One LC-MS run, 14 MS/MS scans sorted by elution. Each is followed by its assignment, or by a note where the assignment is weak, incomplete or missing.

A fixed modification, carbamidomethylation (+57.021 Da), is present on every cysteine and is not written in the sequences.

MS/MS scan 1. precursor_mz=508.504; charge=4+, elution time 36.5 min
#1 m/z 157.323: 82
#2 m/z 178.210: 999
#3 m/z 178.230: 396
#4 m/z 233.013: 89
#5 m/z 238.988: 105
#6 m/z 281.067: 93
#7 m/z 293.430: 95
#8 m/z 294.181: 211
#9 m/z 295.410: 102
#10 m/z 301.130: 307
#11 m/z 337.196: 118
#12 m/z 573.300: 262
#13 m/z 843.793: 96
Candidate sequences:
* YHPDKNKEPGAEEK[GG]FK [very weak]
* YHPDK[GG]NKEPGAEEKFK [very weak]
* YHPDKNK[GG]EPGAEEKFK [very weak]
Measured neutral mass: 2029.987 Da
Assignments (first sequence): 294.181 y2 | 301.130 b2

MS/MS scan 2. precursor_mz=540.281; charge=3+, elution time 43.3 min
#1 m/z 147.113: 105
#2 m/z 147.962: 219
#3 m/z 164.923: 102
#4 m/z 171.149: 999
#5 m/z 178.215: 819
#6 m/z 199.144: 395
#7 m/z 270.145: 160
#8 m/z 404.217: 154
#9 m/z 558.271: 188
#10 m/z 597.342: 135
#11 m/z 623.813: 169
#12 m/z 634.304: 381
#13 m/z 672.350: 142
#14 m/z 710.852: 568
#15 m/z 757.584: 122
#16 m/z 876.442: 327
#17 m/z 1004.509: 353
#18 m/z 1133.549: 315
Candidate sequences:
* VVSSIEQK[GG]TEGAEK [very strong]
Modifications: a diglycine remnant of ubiquitin on K8 | Organism: Homo sapiens | Measured neutral mass: 1617.821 Da
Assignments: 147.113 y1 | 404.217 y4 | 634.304 y6 | 876.442 y7 | 1004.509 y8 | 1133.549 y9 | 623.813 y10(2+) | 710.852 y12(2+) | 199.144 b2 | 672.350 b12(2+) | 558.271 y9-18(2+) | 171.149 a2

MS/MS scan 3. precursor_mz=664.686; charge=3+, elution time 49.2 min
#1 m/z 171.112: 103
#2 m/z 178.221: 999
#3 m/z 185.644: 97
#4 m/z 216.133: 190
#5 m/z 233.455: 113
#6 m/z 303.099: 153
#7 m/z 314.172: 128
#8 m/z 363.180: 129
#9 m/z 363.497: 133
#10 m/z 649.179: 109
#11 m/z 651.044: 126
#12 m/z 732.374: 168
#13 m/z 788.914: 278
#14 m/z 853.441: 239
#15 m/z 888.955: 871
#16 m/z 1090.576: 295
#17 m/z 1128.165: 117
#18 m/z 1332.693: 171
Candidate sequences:
* SKAELMEISEDKTK[GG]IR [weak]
* SKAELMEISEDK[GG]TKIR [weak]
Organism: Homo sapiens | Measured neutral mass: 1991.036 Da
Assignments (first sequence): 1090.576 y8 | 1332.693 y10 | 732.374 y11(2+) | 788.914 y12(2+) | 853.441 y13(2+) | 888.955 y14(2+) | 216.133 b2

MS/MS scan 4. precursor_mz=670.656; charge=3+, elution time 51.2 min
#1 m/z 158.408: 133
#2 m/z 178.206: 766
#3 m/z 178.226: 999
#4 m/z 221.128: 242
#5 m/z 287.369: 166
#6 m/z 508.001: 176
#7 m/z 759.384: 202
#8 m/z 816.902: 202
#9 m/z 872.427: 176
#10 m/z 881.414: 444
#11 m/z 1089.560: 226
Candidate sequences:
* TFEDISEK[GG]GSLDQDRR [weak]
Measured neutral mass: 2008.946 Da
Assignments: 759.384 y12(2+) | 816.902 y13(2+) | 881.414 y14(2+) | 872.427 y7-17 | 221.128 a2

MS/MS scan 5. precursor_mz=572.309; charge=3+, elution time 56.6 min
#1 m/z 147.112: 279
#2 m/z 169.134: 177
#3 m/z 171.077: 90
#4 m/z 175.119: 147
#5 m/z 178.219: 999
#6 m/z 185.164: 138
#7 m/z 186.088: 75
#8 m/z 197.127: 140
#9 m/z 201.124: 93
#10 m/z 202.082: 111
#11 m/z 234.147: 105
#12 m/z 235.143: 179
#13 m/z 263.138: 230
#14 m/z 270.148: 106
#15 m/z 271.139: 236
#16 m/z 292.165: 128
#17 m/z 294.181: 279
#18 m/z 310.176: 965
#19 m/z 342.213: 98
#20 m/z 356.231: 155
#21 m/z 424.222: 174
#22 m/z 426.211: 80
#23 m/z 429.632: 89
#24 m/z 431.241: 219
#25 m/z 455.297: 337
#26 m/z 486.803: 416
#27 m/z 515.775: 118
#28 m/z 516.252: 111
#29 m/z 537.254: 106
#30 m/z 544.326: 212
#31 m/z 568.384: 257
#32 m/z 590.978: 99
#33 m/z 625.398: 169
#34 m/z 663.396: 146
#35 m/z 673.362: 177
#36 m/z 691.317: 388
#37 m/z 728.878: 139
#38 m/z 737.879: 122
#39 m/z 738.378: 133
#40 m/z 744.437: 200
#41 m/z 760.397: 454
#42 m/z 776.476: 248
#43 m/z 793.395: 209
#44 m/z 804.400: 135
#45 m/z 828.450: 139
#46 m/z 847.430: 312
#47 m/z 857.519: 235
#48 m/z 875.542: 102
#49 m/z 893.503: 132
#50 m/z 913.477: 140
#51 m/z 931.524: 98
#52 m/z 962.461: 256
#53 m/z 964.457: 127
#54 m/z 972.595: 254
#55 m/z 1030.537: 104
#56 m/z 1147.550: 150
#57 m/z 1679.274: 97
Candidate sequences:
* LK[GG]VIGQDSSEIHFK [very strong]
Modifications: a diglycine remnant of ubiquitin on K2 | Organism: Homo sapiens | Measured neutral mass: 1713.905 Da
Assignments: 147.112 y1 | 294.181 y2 | 431.241 y3 | 544.326 y4 | 673.362 y5 | 760.397 y6 | 847.430 y7 | 424.222 y7(2+) | 962.461 y8 | 1147.550 y10 | 356.231 b2 | 455.297 b3 | 568.384 b4 | 625.398 b5 | 537.254 y9-17(2+)

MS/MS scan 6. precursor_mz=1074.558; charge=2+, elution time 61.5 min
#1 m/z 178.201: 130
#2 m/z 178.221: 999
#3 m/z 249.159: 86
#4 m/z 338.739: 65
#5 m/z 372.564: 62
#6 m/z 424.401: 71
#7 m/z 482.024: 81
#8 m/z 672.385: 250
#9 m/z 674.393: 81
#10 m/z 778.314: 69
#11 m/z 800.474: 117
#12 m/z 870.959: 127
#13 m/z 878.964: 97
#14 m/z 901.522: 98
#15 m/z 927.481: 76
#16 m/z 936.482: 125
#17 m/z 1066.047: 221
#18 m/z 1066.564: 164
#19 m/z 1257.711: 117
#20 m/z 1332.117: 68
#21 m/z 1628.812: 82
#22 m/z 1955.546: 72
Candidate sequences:
* YIDQEELNK[GG]TKPIWTR [strong]
Modifications: a diglycine remnant of ubiquitin on K9 | Measured neutral mass: 2147.101 Da
Assignments: 672.385 y5 | 800.474 y6 | 901.522 y7 | 1257.711 y9 | 878.964 y13(2+) | 936.482 y14(2+) | 778.314 b6 | 927.481 y14-18(2+) | 249.159 a2 | 1066.047 precursor-17(2+)

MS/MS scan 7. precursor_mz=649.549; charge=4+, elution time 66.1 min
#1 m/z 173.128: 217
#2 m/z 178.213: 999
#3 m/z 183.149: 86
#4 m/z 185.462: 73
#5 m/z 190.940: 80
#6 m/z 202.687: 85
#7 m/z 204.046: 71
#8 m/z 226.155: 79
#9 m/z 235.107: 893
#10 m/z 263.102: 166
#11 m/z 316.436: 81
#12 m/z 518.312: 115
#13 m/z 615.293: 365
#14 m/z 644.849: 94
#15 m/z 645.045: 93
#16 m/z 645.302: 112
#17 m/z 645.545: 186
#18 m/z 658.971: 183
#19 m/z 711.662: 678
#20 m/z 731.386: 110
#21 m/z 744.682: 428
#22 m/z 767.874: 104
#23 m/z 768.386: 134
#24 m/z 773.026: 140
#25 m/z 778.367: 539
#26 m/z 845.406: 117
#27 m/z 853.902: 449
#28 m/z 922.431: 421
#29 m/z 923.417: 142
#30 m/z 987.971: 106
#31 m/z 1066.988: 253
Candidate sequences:
* DFTVSAMHGDMDQK[GG]ERDVIMR [strong]
Modifications: a diglycine remnant of ubiquitin on K14 | Organism: Homo sapiens | Measured neutral mass: 2594.167 Da
Assignments: 518.312 y4 | 644.849 y9(2+) | 767.874 y11(2+) | 853.902 y13(2+) | 922.431 y14(2+) | 615.293 y14(3+) | 658.971 y15(3+) | 1066.988 y17(2+) | 711.662 y17(3+) | 744.682 y18(3+) | 778.367 y19(3+) | 263.102 b2 | 235.107 a2 | 645.045 precursor-18(4+)

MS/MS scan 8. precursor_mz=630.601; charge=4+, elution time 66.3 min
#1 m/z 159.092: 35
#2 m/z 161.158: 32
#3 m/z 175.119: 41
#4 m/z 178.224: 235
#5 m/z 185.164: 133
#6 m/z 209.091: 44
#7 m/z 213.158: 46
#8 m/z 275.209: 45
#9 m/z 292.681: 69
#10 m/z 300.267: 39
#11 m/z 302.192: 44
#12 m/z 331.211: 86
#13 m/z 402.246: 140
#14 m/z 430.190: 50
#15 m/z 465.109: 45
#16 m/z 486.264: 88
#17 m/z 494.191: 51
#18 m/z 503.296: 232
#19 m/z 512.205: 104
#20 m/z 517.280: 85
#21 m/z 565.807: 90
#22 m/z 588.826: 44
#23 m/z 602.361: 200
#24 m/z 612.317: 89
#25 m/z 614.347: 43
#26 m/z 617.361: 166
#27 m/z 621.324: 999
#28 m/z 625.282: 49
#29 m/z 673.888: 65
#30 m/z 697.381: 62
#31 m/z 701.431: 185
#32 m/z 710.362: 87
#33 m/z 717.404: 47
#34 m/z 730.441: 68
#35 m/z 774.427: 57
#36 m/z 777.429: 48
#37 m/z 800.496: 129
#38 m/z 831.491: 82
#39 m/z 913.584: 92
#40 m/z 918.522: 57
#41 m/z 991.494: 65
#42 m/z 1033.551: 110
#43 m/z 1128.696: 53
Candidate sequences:
* IVADKDYSVTANSK[GG]IVVVTAGVR [moderate]
* IVADK[GG]DYSVTANSKIVVVTAGVR [very weak]
Organism: Homo sapiens | Measured neutral mass: 2518.375 Da
Assignments (first sequence): 175.119 y1 | 331.211 y3 | 402.246 y4 | 503.296 y5 | 602.361 y6 | 701.431 y7 | 800.496 y8 | 913.584 y9 | 213.158 b2 | 991.494 b9 | 486.264 y5-17 | 292.681 y6-18(2+) | 185.164 a2 | 430.190 internal ADKD

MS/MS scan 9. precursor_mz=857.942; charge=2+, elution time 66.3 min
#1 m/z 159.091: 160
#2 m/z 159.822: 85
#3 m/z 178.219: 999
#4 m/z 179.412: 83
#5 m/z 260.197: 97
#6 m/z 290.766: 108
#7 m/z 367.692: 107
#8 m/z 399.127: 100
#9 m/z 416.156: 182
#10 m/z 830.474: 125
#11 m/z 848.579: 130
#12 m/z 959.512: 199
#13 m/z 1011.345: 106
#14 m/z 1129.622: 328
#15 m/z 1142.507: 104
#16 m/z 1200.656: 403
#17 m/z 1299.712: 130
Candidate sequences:
* WNDVAGLEGAK[GG]EALK [strong]
Modifications: a diglycine remnant of ubiquitin on K11 | Organism: Homo sapiens | Measured neutral mass: 1713.869 Da
Assignments: 260.197 y2 | 830.474 y7 | 959.512 y8 | 1129.622 y10 | 1200.656 y11 | 1299.712 y12 | 416.156 b3 | 399.127 b3-17 | 159.091 Imm-W

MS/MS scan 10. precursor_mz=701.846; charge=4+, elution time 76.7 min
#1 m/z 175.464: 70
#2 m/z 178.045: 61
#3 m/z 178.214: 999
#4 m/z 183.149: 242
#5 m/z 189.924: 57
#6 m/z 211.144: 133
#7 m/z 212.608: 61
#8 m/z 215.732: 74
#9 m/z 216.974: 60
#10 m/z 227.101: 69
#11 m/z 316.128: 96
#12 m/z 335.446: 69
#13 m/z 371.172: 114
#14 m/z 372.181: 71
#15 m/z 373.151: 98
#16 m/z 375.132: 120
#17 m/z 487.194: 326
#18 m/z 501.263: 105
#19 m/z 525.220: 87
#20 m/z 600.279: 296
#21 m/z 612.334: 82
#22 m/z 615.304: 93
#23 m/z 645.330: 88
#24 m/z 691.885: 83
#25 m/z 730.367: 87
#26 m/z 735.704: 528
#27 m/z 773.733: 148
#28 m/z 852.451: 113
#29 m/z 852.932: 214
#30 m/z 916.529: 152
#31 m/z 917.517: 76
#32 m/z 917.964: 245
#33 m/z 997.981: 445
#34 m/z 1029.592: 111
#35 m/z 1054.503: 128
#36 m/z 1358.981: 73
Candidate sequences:
* [Gln->pyro-Glu]-QGFGNLPICMAK[GG]THLSLSHNPEQK [strong]
Modifications: cyclisation to pyroglutamate on the N-terminus and a diglycine remnant of ubiquitin on K12 | Organism: Homo sapiens | Measured neutral mass: 2803.355 Da
Assignments: 501.263 y4 | 615.304 y5 | 645.330 y11(2+) | 852.451 y14(2+) | 917.964 y15(2+) | 997.981 y16(2+) | 1054.503 y17(2+) | 735.704 y18(3+) | 316.128 b3 | 373.151 b4 | 487.194 b5 | 600.279 b6 | 183.149 internal LP-28 | 211.144 internal LP | 227.101 internal PE | 371.172 internal PIC

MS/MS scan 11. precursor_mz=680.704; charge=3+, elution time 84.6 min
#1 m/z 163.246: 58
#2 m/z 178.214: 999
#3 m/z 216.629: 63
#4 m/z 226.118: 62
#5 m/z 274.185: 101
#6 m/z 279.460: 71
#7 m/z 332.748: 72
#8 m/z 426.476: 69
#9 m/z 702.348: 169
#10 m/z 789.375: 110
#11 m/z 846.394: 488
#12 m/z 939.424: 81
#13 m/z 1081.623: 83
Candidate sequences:
* ELK[GG]AVLLEALGSPSEDVR [strong]
Modifications: a diglycine remnant of ubiquitin on K3 | Organism: Homo sapiens | Measured neutral mass: 2039.090 Da
Assignments: 274.185 y2 | 702.348 y6 | 789.375 y7 | 846.394 y8 | 1081.623 b9

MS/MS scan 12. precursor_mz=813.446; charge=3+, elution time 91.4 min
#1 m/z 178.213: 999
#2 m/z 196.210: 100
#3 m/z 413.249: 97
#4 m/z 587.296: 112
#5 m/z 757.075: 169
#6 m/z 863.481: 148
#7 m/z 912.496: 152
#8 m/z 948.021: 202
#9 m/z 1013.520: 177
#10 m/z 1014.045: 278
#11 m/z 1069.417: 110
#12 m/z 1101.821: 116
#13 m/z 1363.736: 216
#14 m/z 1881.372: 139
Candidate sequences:
* GLK[GG]MAVTFIGNSTAIQELFKR [weak]
Measured neutral mass: 2437.316 Da
Assignments: 1363.736 y12 | 912.496 y16(2+) | 948.021 y17(2+) | 413.249 b3

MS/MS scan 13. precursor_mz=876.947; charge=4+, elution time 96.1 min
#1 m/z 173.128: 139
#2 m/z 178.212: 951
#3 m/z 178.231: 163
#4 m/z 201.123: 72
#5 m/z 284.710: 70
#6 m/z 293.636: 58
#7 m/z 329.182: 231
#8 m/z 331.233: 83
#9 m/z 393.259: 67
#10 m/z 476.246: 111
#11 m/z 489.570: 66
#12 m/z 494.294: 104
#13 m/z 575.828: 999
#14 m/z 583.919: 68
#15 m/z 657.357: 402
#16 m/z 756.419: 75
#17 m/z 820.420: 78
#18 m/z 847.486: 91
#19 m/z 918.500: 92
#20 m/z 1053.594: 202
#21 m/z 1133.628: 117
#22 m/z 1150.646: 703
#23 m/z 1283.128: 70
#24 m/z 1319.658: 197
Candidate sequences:
* SIQFVDWCPTGFK[GG]VGINYQPPTVVPGGDLAK [strong]
Modifications: a diglycine remnant of ubiquitin on K13 | Measured neutral mass: 3503.759 Da
Assignments: 331.233 y3 | 657.357 y7 | 756.419 y8 | 1053.594 y11 | 1150.646 y12 | 575.828 y12(2+) | 201.123 b2 | 329.182 b3 | 476.246 b4 | 1133.628 y12-17 | 173.128 a2 | 494.294 internal PPTVV

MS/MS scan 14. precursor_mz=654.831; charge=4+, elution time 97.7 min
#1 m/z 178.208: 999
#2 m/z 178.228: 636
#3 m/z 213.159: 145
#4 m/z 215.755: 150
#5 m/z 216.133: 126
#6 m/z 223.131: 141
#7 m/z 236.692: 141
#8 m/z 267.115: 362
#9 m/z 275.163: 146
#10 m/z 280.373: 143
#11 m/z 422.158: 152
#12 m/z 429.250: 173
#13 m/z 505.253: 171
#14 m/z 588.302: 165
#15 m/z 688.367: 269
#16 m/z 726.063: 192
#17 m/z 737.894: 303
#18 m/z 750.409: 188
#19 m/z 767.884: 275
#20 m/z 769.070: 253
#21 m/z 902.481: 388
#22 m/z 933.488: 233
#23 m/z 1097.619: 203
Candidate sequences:
* MYEEFLSK[GG]VSILESLDKWER [strong]
Modifications: a diglycine remnant of ubiquitin on K8 | Organism: Homo sapiens | Measured neutral mass: 2615.295 Da
Assignments: 933.488 y7 | 588.302 y9(2+) | 688.367 y11(2+) | 737.894 y12(2+) | 902.481 y14(2+) | 267.115 a2 | 422.158 internal YEE

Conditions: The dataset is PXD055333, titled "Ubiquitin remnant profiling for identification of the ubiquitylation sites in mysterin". Sample: Homo sapiens. Experimental condition: strain: HEK293T; material: cells; genotype: mysterin RZ finger mutant (H4509A) overexpression; extract: K-ε-GG ubiquitin remnant peptide enrichment. Proteins were subjected to digestion with trypsin. The instrument in this experiment was Orbitrap Fusion Lumos; ions were fragmented by HCD.